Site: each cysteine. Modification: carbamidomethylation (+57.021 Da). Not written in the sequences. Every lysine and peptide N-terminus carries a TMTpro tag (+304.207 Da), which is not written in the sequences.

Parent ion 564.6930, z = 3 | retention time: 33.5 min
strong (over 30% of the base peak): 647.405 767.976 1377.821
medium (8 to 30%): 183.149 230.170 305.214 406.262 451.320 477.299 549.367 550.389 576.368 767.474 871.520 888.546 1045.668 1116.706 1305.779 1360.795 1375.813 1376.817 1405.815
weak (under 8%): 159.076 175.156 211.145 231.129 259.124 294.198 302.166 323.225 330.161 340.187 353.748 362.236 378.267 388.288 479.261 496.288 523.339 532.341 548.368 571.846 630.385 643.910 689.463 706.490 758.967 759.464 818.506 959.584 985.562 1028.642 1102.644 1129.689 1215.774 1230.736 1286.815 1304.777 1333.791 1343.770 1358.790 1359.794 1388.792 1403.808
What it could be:
- TAVAPIERVK	secure
PTMs: only the fixed ones; Chemical formula: C64[13C]14H136N16[15N]4O20; Precursor mass error: -1.1 ppm; Matched intensity: 35%; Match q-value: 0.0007; Neutral mass: 1691.057 Da
Peak annotations: 305.214: cleaved tag, 340.187: int. PIE, 353.748: y_3^2+, 378.267: a_1, 406.262: b_1, 451.320: y_1, 477.299: b_2, 496.288: int. PIER, 523.339: y_6^2+, 548.368: a_3, 550.389: y_2, 571.846: b_8^2+, 576.368: b_3, 643.910: y_9^2+, 647.405: b_4, 689.463: y_3-17, 706.490: y_3, 818.506: y_4-17, 1028.642: y_6-17, 1045.668: y_6, 1116.706: y_7, 1215.774: y_8, 1286.815: y_9

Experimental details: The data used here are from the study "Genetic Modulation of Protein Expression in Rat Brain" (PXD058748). Organism(s): Rattus norvegicus. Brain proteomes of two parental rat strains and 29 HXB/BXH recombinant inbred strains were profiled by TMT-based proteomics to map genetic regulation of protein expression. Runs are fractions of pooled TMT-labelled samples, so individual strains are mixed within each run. Enzyme: trypsin. How were the spectra acquired? On Orbitrap Fusion, using HCD.